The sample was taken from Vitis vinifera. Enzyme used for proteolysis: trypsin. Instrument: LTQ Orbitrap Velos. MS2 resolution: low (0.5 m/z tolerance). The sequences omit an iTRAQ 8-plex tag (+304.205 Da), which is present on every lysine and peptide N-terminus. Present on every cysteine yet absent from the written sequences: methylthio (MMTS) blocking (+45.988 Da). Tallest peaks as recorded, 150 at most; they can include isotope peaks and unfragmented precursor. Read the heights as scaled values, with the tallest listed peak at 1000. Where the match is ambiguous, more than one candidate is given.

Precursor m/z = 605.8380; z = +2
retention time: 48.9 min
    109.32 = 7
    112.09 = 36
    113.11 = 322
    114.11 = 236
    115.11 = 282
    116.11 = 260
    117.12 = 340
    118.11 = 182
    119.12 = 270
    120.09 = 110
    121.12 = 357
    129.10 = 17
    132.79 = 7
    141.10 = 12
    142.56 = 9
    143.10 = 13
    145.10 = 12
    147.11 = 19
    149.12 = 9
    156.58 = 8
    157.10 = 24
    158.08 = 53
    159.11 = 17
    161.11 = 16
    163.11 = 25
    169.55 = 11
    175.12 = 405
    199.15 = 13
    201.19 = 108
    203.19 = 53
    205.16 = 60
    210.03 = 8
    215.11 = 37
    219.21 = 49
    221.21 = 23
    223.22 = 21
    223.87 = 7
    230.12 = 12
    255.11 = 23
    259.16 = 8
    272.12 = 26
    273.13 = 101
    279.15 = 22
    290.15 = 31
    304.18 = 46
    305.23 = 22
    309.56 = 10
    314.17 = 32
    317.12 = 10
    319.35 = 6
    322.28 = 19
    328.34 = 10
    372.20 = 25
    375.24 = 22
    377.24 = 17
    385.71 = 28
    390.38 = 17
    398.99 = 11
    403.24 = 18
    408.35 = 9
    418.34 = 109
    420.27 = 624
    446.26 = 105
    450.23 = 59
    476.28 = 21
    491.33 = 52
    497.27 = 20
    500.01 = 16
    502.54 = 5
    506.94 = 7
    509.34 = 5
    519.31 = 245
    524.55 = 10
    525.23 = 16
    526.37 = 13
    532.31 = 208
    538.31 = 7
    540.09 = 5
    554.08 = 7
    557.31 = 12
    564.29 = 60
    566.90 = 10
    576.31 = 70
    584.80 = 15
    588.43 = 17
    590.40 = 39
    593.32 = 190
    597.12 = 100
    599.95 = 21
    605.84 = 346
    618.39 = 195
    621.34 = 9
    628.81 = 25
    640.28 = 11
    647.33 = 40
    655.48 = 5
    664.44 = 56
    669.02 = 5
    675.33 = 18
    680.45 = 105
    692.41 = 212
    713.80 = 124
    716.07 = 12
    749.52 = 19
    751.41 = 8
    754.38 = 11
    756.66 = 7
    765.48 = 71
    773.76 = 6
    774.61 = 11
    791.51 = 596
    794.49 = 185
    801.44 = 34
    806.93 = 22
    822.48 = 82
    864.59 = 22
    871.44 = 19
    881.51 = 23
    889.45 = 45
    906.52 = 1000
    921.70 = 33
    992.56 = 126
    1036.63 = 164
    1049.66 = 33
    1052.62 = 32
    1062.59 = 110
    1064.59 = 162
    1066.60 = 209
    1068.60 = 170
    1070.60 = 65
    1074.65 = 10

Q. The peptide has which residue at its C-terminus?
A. Residue: arginine (R).

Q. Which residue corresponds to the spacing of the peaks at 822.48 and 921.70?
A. A residue mass of 99.07, that of valine (V), matches the observed gap of 99.22.

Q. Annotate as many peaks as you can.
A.
* 420.27 = b1
* 791.51 = y7
* 175.12 = y1
* 519.31 = b2
* 692.41 = y6
* 618.39 = b3
* 593.32 = y5
* 794.49 = a5
* 1036.63 = b7
* 446.26 = y4
* 273.13 = y2-NH3
* 597.12 = prec-H2O^2+
* 822.48 = b5
* 765.48 = b4
* 576.31 = y5-NH3
* 158.08 = y1-NH3
* 491.33 = a2
* 590.40 = a3
* 921.70 = b6
* 290.15 = y2
* 272.12 = y2-H2O
* 372.20 = y3-NH3
* 157.10 = y1-H2O

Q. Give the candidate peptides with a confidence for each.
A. DVVFGVDR
Chance of being right: 0.99

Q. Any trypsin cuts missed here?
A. No missed cleavages.